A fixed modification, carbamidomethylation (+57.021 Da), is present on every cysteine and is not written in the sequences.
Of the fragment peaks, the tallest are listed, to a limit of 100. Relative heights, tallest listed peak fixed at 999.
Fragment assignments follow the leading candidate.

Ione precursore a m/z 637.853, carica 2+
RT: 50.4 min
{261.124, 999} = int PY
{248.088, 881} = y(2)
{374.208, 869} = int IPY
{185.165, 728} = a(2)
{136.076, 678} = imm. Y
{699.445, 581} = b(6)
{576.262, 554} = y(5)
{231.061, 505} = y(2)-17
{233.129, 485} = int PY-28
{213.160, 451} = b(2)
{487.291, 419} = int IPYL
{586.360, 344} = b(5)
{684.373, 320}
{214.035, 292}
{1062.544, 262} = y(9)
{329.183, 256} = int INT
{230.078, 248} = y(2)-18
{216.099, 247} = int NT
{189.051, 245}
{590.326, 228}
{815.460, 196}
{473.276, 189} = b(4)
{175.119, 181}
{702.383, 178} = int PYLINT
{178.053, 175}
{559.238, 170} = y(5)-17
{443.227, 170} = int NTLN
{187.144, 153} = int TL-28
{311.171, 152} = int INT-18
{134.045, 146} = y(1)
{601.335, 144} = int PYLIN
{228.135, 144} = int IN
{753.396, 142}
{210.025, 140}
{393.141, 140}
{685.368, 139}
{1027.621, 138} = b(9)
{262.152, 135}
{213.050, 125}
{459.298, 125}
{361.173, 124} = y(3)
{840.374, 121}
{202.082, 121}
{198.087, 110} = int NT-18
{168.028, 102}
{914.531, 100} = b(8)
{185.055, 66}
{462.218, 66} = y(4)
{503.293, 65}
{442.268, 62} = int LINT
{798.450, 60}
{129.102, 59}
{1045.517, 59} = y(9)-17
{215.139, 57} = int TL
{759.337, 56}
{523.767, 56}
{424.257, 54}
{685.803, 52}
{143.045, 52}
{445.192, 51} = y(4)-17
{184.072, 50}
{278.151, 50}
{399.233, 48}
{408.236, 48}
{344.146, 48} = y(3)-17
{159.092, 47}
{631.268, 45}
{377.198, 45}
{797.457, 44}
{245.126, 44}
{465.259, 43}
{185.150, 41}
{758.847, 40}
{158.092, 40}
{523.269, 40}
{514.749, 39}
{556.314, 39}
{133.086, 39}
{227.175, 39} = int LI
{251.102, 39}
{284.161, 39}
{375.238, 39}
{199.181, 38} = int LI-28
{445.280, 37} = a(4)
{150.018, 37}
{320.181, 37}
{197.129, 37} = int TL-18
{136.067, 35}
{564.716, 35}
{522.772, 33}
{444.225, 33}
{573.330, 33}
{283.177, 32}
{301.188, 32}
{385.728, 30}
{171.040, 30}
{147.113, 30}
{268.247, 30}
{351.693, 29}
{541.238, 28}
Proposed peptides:
* VIPYLINTLND 0.99
Share of listed intensity explained: 70%
Bond coverage: 8 of 10
Protein: Transportin (tnpo, Q55CQ7)
Protein positions: 473-483
Species: Dictyostelium discoideum

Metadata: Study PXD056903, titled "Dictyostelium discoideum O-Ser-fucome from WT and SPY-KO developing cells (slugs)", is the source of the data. The sample under study is from Dictyostelium discoideum. Recorded for this sample: strain: AX3; genotype: wild type; treatment: immunoprecipitation with anti-O-Ser-fucose antibody; extract: anti-FOS immunoprecipitate. enzyme=trypsin. The spectra come from Q Exactive Plus, and fragmentation was by HCD.